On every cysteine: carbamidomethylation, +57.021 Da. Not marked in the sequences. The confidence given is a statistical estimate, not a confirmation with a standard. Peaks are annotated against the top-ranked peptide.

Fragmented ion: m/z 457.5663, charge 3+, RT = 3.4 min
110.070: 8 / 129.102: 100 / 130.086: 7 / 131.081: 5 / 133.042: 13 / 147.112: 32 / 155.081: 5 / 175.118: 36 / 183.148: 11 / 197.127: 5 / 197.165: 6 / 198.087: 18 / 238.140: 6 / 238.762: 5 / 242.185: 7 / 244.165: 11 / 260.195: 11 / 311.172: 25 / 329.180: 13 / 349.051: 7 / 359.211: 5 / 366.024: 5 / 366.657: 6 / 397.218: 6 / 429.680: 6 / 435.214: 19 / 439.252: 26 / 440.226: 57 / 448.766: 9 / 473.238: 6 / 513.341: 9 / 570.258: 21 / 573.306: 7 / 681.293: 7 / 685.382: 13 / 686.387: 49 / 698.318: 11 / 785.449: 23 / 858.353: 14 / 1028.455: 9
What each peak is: 175.118 y(1); 570.258 y(4); 698.318 y(5); 858.353 y(6); 429.680 y(6)²⁺; 1028.455 y(8); 242.185 b(2); 513.341 b(5); 681.293 y(5)-NH3; 110.070 imm H; 133.042 imm C(cam)
Possible sequences:
1. KITGLCQEEHR (0.99)
Elemental formula: C56H95N19O19S
Calculated mass: 1369.6772 Da
Precursor error: -0.1 ppm
Matched intensity: 22%
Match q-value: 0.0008
Measured neutral mass: 1369.677 Da

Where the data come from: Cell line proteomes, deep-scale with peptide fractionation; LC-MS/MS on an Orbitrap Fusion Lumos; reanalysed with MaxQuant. The protein sample was treated with trypsin for digestion. The spectra were recorded on Orbitrap Fusion Lumos.